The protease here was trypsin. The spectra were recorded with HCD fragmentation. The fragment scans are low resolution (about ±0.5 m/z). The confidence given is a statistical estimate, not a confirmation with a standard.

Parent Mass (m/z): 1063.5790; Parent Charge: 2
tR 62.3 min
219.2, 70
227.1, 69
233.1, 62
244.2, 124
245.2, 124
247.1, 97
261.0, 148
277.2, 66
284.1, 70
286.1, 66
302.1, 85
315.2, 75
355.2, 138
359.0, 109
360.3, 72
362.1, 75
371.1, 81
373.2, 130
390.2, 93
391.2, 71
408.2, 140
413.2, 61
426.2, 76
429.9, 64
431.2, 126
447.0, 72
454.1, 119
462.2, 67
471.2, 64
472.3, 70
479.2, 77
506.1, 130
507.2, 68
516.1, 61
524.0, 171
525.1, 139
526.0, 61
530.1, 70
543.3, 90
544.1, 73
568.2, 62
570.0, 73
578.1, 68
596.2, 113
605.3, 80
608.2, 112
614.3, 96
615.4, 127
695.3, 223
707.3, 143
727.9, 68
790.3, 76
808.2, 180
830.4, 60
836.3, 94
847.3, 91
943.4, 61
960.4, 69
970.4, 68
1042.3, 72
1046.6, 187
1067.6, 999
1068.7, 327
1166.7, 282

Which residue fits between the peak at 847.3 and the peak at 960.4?
The residue matching the gap of 113.1 is leucine or isoleucine (L/I), residue mass 113.1.

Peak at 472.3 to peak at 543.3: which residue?
The step is 71.0; alanine (A) has residue mass 71.0 and matches it.

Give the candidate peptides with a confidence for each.
1) VFDQDANGLVPGEAVAAVLLK	99%

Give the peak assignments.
{"y11": 1067.6, "y11 iso1": 1068.7, "y12": 1166.7, "y3-18": 355.2, "y3": 373.2, "b2": 247.1, "y6": 614.3, "b8": 847.3, "y5": 543.3, "b5": 605.3, "b7": 790.3, "b3": 362.1, "y4": 472.3, "a2": 219.2, "b9": 960.4, "a4": 462.2, "b9-17": 943.4, "b8-17": 830.4}

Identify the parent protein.
Polyketide synthase PksM (pksM, P40872), residues 3743 to 3763.

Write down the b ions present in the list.
b2, b3, b5, b7, b8 and b9.

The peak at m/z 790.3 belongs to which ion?
mz=790.3; ion=b7; description=the first 7 residues (VFDQDAN), charge 1+